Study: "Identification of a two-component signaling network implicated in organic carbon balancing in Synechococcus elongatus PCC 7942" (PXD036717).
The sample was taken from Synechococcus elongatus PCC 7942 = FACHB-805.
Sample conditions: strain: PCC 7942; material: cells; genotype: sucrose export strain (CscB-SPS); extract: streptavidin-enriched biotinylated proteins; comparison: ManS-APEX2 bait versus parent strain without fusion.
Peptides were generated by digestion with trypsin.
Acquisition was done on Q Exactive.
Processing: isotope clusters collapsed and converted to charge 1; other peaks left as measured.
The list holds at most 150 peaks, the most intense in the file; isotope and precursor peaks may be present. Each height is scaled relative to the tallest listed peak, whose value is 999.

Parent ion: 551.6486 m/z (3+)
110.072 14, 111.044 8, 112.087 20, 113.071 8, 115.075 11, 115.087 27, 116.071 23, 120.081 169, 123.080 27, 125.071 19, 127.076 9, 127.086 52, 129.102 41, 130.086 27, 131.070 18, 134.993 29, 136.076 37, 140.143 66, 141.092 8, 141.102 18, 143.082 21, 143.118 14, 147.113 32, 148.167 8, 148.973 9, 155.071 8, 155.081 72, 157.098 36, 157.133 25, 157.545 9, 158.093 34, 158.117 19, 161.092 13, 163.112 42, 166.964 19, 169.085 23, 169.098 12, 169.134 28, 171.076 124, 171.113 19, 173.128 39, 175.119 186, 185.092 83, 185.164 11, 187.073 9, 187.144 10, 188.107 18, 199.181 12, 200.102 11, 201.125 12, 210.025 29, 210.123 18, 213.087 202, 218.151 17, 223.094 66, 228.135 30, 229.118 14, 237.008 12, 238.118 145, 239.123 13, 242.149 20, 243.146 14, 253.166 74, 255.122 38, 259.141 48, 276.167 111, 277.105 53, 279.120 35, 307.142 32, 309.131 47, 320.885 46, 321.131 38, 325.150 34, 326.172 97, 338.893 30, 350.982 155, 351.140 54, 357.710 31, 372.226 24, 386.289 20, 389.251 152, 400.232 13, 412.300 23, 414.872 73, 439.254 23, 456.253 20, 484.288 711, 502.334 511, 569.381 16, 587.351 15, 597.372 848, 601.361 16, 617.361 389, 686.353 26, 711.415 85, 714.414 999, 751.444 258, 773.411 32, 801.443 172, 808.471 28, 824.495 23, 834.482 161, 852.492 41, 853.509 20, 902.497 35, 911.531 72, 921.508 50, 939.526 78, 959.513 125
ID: LRVDLPGTSPDLITR
Certainty: 0.99
Modifications: none
Molecular formula: C72H125N21O23
Monoisotopic mass: 1651.9257 Da
Precursor error: -1.1 ppm
Matched intensity: 70%
Source protein: ATP-dependent zinc metalloprotease FtsH (ftsH, Q31PP7)
Precursor neutral mass: 1651.924 Da
Order not fixed by the main ion series: L1-D4
Ion assignments: 112.09 = immonium R-NH3; 127.09 = b2-NH3++; 155.08 = internal PG; 157.10 = internal SP-CO; 158.09 = y1-NH3; 175.12 = y1; 185.09 = internal SP; 201.13 = internal DL-CO; 213.09 = internal PD; 229.12 = internal DL; 253.17 = b2-NH3; 259.14 = y2-NH3; 276.17 = y2; 326.17 = internal DLP; 357.71 = y6++; 372.23 = y3-NH3; 389.25 = y3; 439.25 = internal PDLI; 484.29 = b4; 502.33 = y4; 597.37 = b5; 617.36 = y5; 714.41 = y6; 751.44 = b7; 801.44 = y7; 824.50 = a8; 834.48 = b8-H2O; 852.49 = b8; 902.50 = y8; 911.53 = a9; 921.51 = b9-H2O; 939.53 = b9; 959.51 = y9